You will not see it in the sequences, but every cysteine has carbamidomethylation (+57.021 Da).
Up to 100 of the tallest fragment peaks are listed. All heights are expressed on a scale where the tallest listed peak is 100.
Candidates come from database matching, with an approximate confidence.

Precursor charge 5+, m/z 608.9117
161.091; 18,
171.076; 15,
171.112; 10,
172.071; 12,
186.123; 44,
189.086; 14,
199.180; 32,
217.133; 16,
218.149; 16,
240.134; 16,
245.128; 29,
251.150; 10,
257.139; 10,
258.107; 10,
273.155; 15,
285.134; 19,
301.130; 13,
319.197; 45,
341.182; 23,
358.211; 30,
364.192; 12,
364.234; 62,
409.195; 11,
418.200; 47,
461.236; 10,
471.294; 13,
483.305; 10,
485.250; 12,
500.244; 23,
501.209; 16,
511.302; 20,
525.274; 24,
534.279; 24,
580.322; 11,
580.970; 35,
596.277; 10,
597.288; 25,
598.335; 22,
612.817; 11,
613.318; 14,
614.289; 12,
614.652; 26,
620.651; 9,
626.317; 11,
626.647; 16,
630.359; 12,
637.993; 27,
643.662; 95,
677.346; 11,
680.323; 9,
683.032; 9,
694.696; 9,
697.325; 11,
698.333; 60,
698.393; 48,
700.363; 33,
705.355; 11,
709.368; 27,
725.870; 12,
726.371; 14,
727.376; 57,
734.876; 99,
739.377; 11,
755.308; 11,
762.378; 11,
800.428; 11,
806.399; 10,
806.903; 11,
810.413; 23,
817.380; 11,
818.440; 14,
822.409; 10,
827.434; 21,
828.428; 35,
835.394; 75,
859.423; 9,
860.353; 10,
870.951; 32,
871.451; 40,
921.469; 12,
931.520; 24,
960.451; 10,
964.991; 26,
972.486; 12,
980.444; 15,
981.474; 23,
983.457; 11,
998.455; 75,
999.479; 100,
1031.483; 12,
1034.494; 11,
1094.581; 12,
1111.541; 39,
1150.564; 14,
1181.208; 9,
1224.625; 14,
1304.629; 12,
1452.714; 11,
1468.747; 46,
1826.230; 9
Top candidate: LIHFSETNGLSTSGKPFIIYHTYDTAK (confidence 99%)
Chemical formula: C140H210N34O42; Calculated mass: 3039.5342 Da; Precursor error: -4.0 ppm; Explained intensity: 72%; Backbone bonds with an ion: 20 of 26; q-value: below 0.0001; Measured neutral mass: 3039.522 Da
Interpreted peaks: 161.09 = internal ST-CO, 171.08 = internal ST-H2O, 171.11 = internal GL, 172.07 = internal NG, 186.12 = internal GK, 189.09 = internal ST, 199.18 = a2, 217.13 = internal PF-CO, 218.15 = y2, 245.13 = internal PF, 251.15 = internal IH, 257.14 = internal HF-CO, 273.16 = internal SGK, 285.13 = internal HF, 301.13 = internal YH, 319.20 = y3, 358.21 = internal PFI, 364.19 = b6^2, 364.23 = b3, 409.20 = y7-H2O^2, 418.20 = y7^2, 471.29 = internal PFII, 483.31 = a4, 485.25 = internal IHFS, 500.24 = b9^2, 501.21 = internal HFSE, 511.30 = b4, 580.32 = b5-H2O, 580.97 = y15^3, 597.29 = y5, 598.34 = b5, 612.82 = y10^2, 613.32 = y10^2+i, 614.65 = y16^3, 643.66 = y17^3, 677.35 = y11-H2O^2, 680.32 = y6-H2O, 698.33 = y6, 700.36 = y19^3, 709.37 = b6-H2O, 725.87 = y12-H2O^2, 726.37 = y12-H2O^2+i, 727.38 = b6, 734.88 = y12^2, 800.43 = a7, 810.41 = b7-H2O, 817.38 = y7-H2O, 827.43 = y14^2, 828.43 = b7, 835.39 = y7, 870.95 = y15^2, 871.45 = y15^2+i, 921.47 = y16^2, 964.99 = y17^2, 980.44 = y8-H2O, 981.47 = b9-H2O, 998.46 = y8, 1111.54 = y9, 1224.63 = y10, 1468.75 = y12

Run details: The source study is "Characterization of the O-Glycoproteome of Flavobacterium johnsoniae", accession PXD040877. In terms of species, the sample is from Flavobacterium johnsoniae UW101. Conditions of this sample: strain: UW101; extract: SDS-PAGE gel bands, trypsin digest. Proteolytic enzyme: trypsin. The instrument used was Orbitrap Fusion Lumos.